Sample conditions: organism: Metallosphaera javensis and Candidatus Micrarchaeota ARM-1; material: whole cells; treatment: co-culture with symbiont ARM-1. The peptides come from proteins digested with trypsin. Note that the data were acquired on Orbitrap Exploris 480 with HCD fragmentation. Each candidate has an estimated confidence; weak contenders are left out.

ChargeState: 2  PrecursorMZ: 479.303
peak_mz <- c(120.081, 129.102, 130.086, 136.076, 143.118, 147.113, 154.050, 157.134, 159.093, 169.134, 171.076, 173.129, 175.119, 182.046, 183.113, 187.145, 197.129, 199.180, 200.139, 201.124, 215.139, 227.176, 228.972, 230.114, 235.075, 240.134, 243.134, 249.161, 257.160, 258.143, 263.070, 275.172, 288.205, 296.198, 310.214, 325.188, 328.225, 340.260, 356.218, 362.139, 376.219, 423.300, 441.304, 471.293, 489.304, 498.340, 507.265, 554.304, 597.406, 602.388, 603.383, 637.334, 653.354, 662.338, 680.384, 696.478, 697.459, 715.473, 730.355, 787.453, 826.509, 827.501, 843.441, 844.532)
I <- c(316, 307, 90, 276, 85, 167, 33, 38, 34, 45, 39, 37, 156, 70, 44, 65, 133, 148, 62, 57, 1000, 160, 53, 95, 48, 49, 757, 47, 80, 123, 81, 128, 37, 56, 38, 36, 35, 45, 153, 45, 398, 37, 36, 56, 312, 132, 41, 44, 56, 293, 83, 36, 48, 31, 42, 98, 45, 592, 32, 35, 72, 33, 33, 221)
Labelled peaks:
y1	147.113
y2	275.172
y3	376.219
y4	489.304
y5	602.388
y6	715.473
b2	243.134
b3	356.218
y1-H2O	129.102
y1-NH3	130.086
y2-H2O	257.160
y2-NH3	258.143
y4-H2O	471.293
y6-H2O	697.459
y7-H2O	826.509
a2	215.139
a3	328.225
internal LL-CO	199.180
internal LL	227.176
internal TQ	230.114
internal LLL	340.260
Top hit: LELLLTQK
Certainty: confident, 99%
Not ruled out: -
Calculated monoisotopic mass: 956.5906 Da
Backbone bonds with an ion: 6 of 7